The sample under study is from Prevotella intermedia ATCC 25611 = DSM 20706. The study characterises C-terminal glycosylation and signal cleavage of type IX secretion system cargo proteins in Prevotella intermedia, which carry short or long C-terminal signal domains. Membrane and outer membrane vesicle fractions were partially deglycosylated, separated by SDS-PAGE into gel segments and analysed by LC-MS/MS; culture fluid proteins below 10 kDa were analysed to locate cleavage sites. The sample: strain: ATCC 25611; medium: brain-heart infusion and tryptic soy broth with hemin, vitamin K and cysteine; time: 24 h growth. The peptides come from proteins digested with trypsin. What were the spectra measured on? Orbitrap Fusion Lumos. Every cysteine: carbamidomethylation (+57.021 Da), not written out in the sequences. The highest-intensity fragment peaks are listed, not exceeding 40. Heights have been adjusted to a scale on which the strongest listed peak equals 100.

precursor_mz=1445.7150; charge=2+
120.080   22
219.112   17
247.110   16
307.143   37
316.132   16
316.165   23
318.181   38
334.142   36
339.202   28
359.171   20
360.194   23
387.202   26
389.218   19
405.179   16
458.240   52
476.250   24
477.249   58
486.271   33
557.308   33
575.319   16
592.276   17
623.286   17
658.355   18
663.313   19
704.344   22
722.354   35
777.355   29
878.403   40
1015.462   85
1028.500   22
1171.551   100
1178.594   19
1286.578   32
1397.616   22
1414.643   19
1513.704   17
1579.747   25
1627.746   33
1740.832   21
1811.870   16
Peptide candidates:
* VAFASVM[Oxidation]LPFALNVQDGVHTNADGLCK - near certain, 99%
PTMs: oxidation on M7
Molecular formula: C127H200N34O39S2
Monoisotopic mass: 2889.4153 Da
Intensity explained: 85%
Bonds covered: 20 of 26
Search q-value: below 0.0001
Organism: Prevotella intermedia
Measured neutral mass: 2889.415 Da
Residues the ladder does not order: V1-F3, P9-F10, G17-V18, G24-L25, C26-K27
Labelled peaks:
307.143	y2
477.249	y4
592.276	y5
663.313	y6
777.355	y7
878.403	y8
1015.462	y9
1171.551	y11
1286.578	y12
1414.643	y13
1513.704	y14
1627.746	y15
1740.832	y16
1811.870	y17
1028.500	y19++
318.181	b3
389.218	b4
476.250	b5
575.319	b6
722.354	b7
1397.616	y13-NH3
458.240	b5-H2O
557.308	b6-H2O
658.355	b7-CH4SO
704.344	b7-H2O
219.112	internal AF
247.110	internal VM[Oxidation]
316.132	internal SVM[Oxidation]-H2O
316.165	internal PFA
334.142	internal SVM[Oxidation]
360.194	internal VM[Oxidation]L
405.179	internal ASVM[Oxidation]
120.080	immonium F